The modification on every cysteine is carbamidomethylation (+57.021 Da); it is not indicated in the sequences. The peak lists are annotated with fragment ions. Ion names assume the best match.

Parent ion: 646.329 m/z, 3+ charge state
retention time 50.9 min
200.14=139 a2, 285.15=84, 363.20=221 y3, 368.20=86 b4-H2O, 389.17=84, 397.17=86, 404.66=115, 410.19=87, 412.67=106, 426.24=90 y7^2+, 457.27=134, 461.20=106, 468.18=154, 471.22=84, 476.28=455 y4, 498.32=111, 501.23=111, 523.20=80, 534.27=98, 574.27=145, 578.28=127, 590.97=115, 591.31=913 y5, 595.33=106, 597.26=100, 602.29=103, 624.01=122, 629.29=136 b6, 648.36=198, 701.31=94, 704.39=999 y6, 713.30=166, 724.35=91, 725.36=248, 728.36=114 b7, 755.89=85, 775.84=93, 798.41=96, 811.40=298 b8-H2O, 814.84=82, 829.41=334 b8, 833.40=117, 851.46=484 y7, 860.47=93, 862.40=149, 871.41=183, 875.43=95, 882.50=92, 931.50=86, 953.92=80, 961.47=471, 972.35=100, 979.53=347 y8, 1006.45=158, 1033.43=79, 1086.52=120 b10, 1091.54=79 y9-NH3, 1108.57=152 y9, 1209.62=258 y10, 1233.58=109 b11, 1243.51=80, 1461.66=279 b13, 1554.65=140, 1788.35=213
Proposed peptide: NISAQDVTEQFIDLTSR, probability 99%
Intensity explained: 50%
Backbone bonds with an ion: 9 of 16
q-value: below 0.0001
From protein: DUF4349 domain-containing protein (SAMN05444388_108148, A0A1M5RH94)
Location: 137-153
Protein's organism: Flavobacterium johnsoniae

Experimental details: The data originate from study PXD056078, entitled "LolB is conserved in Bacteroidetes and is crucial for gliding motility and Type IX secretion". Material from Flavobacterium johnsoniae was analysed. Enzyme: trypsin. MS instrument: timsTOF Pro.